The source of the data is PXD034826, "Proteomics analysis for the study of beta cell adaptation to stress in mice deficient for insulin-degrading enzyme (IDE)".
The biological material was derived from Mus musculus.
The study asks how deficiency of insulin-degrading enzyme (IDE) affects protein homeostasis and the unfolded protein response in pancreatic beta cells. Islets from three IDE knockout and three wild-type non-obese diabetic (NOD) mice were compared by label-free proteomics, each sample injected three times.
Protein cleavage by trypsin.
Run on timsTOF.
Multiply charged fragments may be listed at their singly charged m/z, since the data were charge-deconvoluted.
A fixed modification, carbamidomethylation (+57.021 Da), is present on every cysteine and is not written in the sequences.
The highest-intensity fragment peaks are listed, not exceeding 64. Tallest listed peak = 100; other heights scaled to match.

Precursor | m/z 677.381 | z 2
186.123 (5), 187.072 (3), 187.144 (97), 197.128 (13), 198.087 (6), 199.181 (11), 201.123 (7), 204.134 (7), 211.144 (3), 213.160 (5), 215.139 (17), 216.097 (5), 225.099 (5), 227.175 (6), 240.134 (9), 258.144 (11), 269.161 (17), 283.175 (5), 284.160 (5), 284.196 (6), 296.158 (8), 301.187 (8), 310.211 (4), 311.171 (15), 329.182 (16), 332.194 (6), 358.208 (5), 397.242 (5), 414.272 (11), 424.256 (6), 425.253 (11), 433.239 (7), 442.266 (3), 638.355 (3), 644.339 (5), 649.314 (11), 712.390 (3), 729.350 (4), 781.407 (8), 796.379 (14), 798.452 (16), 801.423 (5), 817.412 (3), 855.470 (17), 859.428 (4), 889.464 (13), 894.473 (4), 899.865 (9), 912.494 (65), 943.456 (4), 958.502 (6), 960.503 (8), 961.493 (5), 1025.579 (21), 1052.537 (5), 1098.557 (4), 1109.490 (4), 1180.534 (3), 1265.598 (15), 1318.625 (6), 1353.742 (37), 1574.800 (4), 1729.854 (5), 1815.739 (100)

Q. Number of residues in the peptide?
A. Its length is 14 residues.

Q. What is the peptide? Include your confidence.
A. LGSALGGPYLGVHL
Conf.: 0.99
Other possibilities: none

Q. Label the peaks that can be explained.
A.
912.49 → y9
1025.58 → y10
855.47 → y8
269.16 → y2
798.45 → y7
329.18 → b4
311.17 → b4-H2O
425.25 → y4
414.27 → a5
258.14 → b3
240.13 → b3-H2O
301.19 → a4
424.26 → b5-H2O
198.09 → int GSA-H2O
216.10 → int GSA
442.27 → b5

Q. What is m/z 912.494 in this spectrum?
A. m/z 912.494 represents y9, namely the last 9 residues (GGPYLGVHL), charge 1+.

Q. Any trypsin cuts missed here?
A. No site was missed.

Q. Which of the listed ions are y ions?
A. y2, y4, y7, y8, y9 and y10.